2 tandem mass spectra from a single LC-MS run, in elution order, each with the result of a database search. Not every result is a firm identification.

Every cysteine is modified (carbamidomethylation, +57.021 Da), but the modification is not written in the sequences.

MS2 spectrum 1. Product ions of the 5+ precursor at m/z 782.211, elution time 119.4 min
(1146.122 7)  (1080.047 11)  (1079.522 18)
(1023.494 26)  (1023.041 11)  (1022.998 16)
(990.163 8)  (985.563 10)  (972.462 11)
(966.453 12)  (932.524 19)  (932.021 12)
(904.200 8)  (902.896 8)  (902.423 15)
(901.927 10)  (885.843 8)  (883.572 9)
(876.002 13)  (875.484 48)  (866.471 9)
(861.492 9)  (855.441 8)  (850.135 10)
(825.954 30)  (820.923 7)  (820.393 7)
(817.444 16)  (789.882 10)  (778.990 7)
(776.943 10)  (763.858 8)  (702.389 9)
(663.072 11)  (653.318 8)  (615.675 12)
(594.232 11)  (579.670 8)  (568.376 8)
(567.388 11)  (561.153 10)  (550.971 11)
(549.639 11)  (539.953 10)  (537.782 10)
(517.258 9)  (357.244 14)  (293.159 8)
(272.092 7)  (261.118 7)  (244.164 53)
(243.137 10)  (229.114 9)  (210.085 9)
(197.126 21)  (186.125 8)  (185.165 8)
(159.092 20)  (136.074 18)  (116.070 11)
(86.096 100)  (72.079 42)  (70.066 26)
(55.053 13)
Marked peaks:
244.164 y2 +PK
357.244 y3 +L
567.388 y5 +PI
763.858 y12 2+
820.393 y13 2+ +I
901.927 y14 2+ +Y
966.453 y15 2+ +E
1022.998 y16 2+ +L
1079.522 y17 2+ +I
197.126 b2 +VP
825.954 b15 2+
550.971 b15 3+
875.484 b16 2+ +V
932.021 b17 2+ +I
702.389 b19 3+ +LE
817.444 b15-NH3 2+
866.471 b16-H2O 2+
70.066 Imm-P
72.079 Imm-V
86.096 Imm-L/I
136.074 Imm-Y
159.092 Imm-W
902.423 y14 2+ M+1
932.524 b17 2+ M+1
1023.494 y16 2+ M+1
Candidate sequences:
- VPVLVHHDKPLAESQVILEYIDETWENYPILPK plus a sodium ion in place of a proton (+21.982 Da), site not determined	40%

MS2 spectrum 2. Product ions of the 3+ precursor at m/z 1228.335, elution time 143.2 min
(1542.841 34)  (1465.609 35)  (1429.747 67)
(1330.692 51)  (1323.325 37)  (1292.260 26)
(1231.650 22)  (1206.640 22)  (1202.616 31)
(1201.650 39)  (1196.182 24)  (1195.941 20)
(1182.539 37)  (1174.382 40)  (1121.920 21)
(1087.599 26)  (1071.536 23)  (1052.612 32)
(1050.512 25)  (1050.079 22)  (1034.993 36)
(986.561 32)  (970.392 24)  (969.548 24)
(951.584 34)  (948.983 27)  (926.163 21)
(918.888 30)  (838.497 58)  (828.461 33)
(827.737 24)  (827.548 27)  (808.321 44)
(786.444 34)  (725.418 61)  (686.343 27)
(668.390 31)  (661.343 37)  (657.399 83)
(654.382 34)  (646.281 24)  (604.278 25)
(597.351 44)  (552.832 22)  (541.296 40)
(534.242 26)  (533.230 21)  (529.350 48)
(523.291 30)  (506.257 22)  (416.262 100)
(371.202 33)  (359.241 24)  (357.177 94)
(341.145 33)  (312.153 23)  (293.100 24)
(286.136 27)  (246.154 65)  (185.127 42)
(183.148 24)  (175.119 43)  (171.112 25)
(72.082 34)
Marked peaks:
175.119 y1 +R
246.154 y2 +A
359.241 y3 +I
416.262 y4 +G
529.350 y5 +L
657.399 y6 +Q
986.561 y9 +SVE(+14.02)
1087.599 y10 +T
1201.650 y11 +N
1330.692 y12 +E
1429.747 y13 +V
1542.841 y14 +L
828.461 y15 2+ +L
1050.079 y20 2+
185.127 b2 +AL
541.296 b5 +LQD
654.382 b6 +I
725.418 b7 +A
838.497 b8 +I
951.584 b9 +L
969.548 y9-NH3
523.291 b5-H2O
171.112 internal LG
357.177 internal LQD
72.082 Imm-V
Candidate sequences:
- ALLQDIAILTGAEFQASDLGLLVENTSVE(+14.02)QLGIAR	30%

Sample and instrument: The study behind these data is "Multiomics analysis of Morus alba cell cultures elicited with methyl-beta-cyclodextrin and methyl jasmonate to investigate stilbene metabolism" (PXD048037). Sampled organism(s): Morus alba. Experimental condition: material: suspension culture cells; extract: total protein, phenol extraction, tryptic digest. Digestion of the proteins employed trypsin. MS/MS on 6550 iFunnel Q-TOF LC/MS, fragmentation by CID.